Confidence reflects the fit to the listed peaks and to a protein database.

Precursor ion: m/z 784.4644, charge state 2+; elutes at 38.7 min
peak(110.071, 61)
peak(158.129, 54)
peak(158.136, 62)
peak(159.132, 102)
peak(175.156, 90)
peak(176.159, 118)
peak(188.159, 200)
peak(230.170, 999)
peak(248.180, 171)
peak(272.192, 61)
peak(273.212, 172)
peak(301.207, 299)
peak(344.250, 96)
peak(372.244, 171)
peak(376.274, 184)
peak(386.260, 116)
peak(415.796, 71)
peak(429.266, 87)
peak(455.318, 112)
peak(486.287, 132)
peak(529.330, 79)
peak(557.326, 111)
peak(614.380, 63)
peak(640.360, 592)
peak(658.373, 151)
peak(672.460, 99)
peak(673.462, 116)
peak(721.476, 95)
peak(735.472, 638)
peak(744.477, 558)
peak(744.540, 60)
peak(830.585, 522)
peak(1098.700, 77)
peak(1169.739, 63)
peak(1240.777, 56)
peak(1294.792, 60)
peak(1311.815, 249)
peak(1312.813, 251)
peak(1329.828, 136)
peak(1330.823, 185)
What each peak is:
- y1, 376.274
- y3, 830.585
- b1, 301.207
- b2, 372.244
- b3, 429.266
- b4, 486.287
- b5, 557.326
- y7-98, 1098.700
- y8-98, 1169.739
- b6-98, 640.360
- a1, 273.212
- a2, 344.250
- a5, 529.330
- p-98^2, 735.472
- int. PK[TMT6plex], 455.318
- cleaved tag, 230.170
Candidates: {"[TMT6plex]-AAGGAT[Phospho]PK[TMT6plex]K[TMT6plex]": "very high, 99%"}
Modifications: a TMT 6/10/11-plex tag on the N-terminus, phosphorylation on T6, a TMT 6/10/11-plex tag on K8 and a TMT 6/10/11-plex tag on K9
Formula: C58[13C]12H122N14[15N]3O20P
Monoisotopic mass: 1566.9103 Da
Intensity explained: 58%
Bonds covered: 7 of 8
From protein: Histone H1.2 (H1-2, P16403)
Residues: 141-149
Neutral mass: 1566.914 Da
Residues the ladder does not order: P7-K8

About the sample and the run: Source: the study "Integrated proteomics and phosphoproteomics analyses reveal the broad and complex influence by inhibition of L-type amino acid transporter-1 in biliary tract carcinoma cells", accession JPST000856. Material from Homo sapiens was analysed. Sample conditions: strain: KKU-213; material: biliary tract cancer cells; extract: IMAC phosphopeptide enrichment. Proteins were digested with trypsin. Acquired on Q Exactive.